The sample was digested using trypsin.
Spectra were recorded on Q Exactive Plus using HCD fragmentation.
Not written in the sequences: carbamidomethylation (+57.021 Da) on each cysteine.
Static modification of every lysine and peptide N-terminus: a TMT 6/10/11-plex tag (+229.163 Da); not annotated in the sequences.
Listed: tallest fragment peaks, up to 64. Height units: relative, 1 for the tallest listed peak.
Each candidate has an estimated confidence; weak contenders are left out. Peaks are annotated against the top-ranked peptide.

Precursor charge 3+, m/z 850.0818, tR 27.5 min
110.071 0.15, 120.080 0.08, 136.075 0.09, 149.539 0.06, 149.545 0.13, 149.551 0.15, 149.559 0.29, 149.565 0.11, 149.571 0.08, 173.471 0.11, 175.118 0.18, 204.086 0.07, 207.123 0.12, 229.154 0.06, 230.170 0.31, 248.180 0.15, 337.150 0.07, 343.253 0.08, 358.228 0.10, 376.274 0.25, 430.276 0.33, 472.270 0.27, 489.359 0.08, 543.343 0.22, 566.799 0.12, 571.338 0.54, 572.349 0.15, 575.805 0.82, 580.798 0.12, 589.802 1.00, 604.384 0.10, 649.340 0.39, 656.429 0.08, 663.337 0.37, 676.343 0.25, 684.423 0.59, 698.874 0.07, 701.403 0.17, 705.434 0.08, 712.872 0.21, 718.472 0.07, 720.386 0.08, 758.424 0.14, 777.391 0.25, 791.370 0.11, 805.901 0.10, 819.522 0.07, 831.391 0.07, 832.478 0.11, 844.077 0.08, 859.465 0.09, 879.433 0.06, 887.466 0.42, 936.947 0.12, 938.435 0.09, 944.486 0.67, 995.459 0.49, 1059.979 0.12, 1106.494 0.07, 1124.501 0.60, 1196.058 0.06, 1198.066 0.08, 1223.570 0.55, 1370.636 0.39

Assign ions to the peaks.
175.118 -> y1, 430.276 -> y4, 676.343 -> y6, 791.370 -> y7, 938.435 -> y8, 995.459 -> y9, 1124.501 -> y10, 1223.570 -> y11, 1370.636 -> y12, 831.391 -> y15 2+, 343.253 -> b1, 701.403 -> b5, 758.424 -> b6, 887.466 -> b7, 944.486 -> b8, 589.802 -> b10 2+, 663.337 -> b11 2+, 712.872 -> b12 2+, 777.391 -> b13 2+, 805.901 -> b14 2+, 879.433 -> b15 2+, 936.947 -> b16 2+, 1059.979 -> b18 2+, 1106.494 -> y10-H2O, 580.798 -> b10-H2O 2+, 859.465 -> a7, 844.077 -> precursor-H2O 3+, 110.071 -> immonium H, 120.080 -> immonium F, 230.170 -> tag ion

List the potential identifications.
LGTAEGEGPHFVEGFDMDAAIR
Match probability: 99%

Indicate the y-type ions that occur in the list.
y1, y4, y6, y7, y8, y9, y10, y11, y12 and y15.

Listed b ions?
b1, b5, b6, b7, b8, b10, b11, b12, b13, b14, b15, b16 and b18.

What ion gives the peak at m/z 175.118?
The identity of the m/z 175.118 peak is y1: the last residue (R), charge 1+.

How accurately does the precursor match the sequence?
From the calculated m/z, 850.0828, an error of -1.2 ppm follows.